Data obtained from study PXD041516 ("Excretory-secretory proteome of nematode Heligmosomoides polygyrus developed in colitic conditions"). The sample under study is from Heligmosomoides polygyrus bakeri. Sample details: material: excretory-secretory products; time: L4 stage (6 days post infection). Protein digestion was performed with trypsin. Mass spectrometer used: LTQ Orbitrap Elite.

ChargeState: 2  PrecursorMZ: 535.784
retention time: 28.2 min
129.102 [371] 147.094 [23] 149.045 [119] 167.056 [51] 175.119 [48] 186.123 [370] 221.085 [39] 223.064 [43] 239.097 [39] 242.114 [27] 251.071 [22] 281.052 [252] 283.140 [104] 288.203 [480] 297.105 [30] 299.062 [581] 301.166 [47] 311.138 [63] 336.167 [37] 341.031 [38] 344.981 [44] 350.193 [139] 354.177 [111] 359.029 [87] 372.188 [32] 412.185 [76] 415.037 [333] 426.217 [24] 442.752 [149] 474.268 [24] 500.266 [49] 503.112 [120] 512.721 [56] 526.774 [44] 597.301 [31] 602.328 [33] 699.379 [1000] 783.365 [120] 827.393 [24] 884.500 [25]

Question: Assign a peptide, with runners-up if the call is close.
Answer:
  ADGKPQADIR (confidence 0.99)

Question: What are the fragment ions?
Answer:
y1: 175.119
y2: 288.203
y4: 474.268
y5: 602.328
y6: 699.379
y6(2+): 350.193
y8: 884.500
y8(2+): 442.752
y9(2+): 500.266
b4: 372.188
b6: 597.301
b8: 783.365
b4-H2O: 354.177
precursor-H2O(2+): 526.774
internal-GK: 186.123
internal-PQAD: 412.185